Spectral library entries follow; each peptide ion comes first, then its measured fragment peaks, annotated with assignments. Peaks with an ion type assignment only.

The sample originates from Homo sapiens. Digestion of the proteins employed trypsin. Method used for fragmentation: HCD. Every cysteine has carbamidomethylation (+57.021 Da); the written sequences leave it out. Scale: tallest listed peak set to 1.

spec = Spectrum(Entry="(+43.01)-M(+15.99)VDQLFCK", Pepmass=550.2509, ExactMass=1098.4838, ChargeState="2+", msms=[(84.045,0.09,"immonium Q-NH3"),(84.081,0.20,"immonium K-NH3"),(86.097,1.00,"immonium L/I"),(101.071,0.12,"immonium Q"),(104.053,0.45,"immonium M"),(120.081,0.19,"immonium F"),(129.102,0.22,"y_1-H2O"),(130.086,0.15,"y_1-NH3"),(133.043,0.07,"immonium C(cam)"),(147.113,0.44,"y_1"),(163.054,0.15,"a_1"),(191.048,0.79,"b_1"),(226.118,0.07,"b_2-CH4SO"),(244.093,0.03,"int. DQ"),(272.105,0.03,"b_2-H2O"),(290.116,0.12,"b_2"),(307.143,0.55,"y_2"),(308.108,0.04,"int. FC"),(343.160,0.04,"int. VDQ"),(405.143,0.11,"b_3"),(454.212,0.43,"y_3"),(516.175,0.13,"b_4-NH3"),(518.248,0.03,"p-CH4SO(2+)"),(567.297,0.22,"y_4"),(629.261,0.08,"b_5-NH3"),(678.330,0.18,"y_5-NH3"),(695.350,0.17,"y_5"),(810.380,0.26,"y_6"),(909.449,0.30,"y_7")])
Conf.: 99%

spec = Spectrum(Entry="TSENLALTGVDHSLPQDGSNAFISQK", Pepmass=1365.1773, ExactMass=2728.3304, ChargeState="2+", msms=[(216.098,0.03,"int. SQ"),(257.160,0.03,"y_2-H2O"),(258.144,0.03,"y_2-NH3"),(275.172,0.04,"y_2"),(344.193,0.02,"y_3-H2O"),(362.203,0.56,"y_3"),(432.175,0.02,"b_4"),(475.286,0.19,"y_4"),(545.257,0.05,"b_5"),(598.282,0.03,"b_6-H2O"),(599.269,0.08,"b_6-NH3"),(616.292,0.13,"b_6"),(622.353,0.19,"y_5"),(693.393,0.08,"y_6"),(711.361,0.03,"b_7-H2O"),(712.356,0.07,"b_7-NH3"),(729.376,0.09,"b_7"),(807.439,0.04,"y_7"),(812.410,0.05,"b_8-H2O"),(813.404,0.07,"b_8-NH3"),(830.421,0.06,"b_8"),(894.463,0.03,"y_8"),(951.489,0.81,"y_9"),(986.514,0.05,"b_10"),(1000.987,0.03,"y_19(2+)"),(1054.488,0.03,"b_21(2+)"),(1057.528,0.09,"y_20(2+)"),(1066.508,0.08,"y_10"),(1093.039,0.10,"y_21(2+)"),(1101.540,0.03,"b_11"),(1119.520,0.03,"b_22-NH3(2+)"),(1206.617,0.04,"y_23(2+)"),(1207.123,0.08,"y_23(2+) M+1"),(1238.601,0.13,"b_12"),(1274.606,0.08,"y_12-NH3"),(1291.627,1.00,"y_12"),(1307.634,0.03,"b_13-H2O"),(1325.640,0.15,"b_13"),(1356.175,0.31,"p-H2O(2+)"),(1356.669,0.74,"p-NH3(2+)"),(1404.706,0.12,"y_13"),(1410.713,0.04,"a_14"),(1420.705,0.16,"b_14-H2O"),(1421.690,0.18,"b_14-NH3"),(1438.719,0.69,"b_14"),(1491.746,0.18,"y_14"),(1628.811,0.20,"y_15"),(1663.830,0.07,"b_16"),(1743.830,0.20,"y_16"),(1778.855,0.43,"b_17"),(1899.914,0.19,"y_18"),(1900.916,0.24,"y_18 M+1"),(2036.966,0.03,"b_20"),(2107.984,0.10,"b_21"),(2114.046,0.08,"y_20"),(2255.049,0.08,"b_22"),(2368.166,0.16,"b_23"),(2455.156,0.03,"b_24")])
Conf.: 99%

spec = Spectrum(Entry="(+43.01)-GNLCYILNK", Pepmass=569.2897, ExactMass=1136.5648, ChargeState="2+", msms=[(84.081,0.22,"immonium K-NH3"),(86.097,1.00,"immonium L/I"),(87.056,0.15,"immonium N"),(101.035,0.10,"b_1"),(129.102,0.64,"y_1-H2O"),(130.086,0.12,"y_1-NH3"),(133.043,0.03,"immonium C(cam)"),(136.076,0.09,"immonium Y"),(147.113,0.28,"y_1"),(215.077,0.52,"b_2"),(244.129,0.07,"y_2-NH3"),(261.156,0.37,"y_2"),(300.167,0.18,"a_3"),(328.162,0.27,"b_3"),(357.216,0.03,"y_3-NH3"),(374.239,0.29,"y_3"),(405.709,0.02,"y_6(2+)"),(437.186,0.12,"int. LCY"),(471.165,0.04,"b_4-NH3"),(487.325,0.16,"y_4"),(488.197,0.06,"b_4"),(550.271,0.05,"int. LCYI"),(650.387,0.31,"y_5"),(810.416,0.42,"y_6"),(923.496,0.06,"y_7")])
Conf.: 99%